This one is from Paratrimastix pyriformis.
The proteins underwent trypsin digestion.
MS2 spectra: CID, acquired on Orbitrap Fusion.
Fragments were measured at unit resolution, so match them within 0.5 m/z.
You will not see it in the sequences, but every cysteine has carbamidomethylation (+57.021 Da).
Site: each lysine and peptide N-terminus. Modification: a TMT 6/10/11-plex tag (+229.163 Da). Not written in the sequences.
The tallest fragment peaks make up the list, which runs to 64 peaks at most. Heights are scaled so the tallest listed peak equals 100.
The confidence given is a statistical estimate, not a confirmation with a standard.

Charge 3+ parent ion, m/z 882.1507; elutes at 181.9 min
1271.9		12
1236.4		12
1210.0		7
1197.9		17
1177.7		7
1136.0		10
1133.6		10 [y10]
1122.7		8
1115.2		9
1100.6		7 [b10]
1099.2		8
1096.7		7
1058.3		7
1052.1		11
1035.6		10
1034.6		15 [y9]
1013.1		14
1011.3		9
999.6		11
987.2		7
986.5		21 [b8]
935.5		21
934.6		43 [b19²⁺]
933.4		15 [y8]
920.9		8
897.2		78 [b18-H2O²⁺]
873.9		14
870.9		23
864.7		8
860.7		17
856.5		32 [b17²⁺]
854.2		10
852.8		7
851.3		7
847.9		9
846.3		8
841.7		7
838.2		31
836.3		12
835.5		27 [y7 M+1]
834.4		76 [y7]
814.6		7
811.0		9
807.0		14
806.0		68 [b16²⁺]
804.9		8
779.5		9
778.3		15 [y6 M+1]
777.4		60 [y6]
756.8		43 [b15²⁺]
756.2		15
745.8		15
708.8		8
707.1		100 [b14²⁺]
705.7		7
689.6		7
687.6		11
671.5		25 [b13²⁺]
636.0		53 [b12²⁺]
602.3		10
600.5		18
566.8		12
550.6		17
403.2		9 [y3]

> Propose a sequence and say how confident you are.
MTLGLGAIGGVAAAVVTVGDMQDIR
Est. probability: 0.99
Other contenders: n/a

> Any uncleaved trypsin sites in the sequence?
Zero missed sites.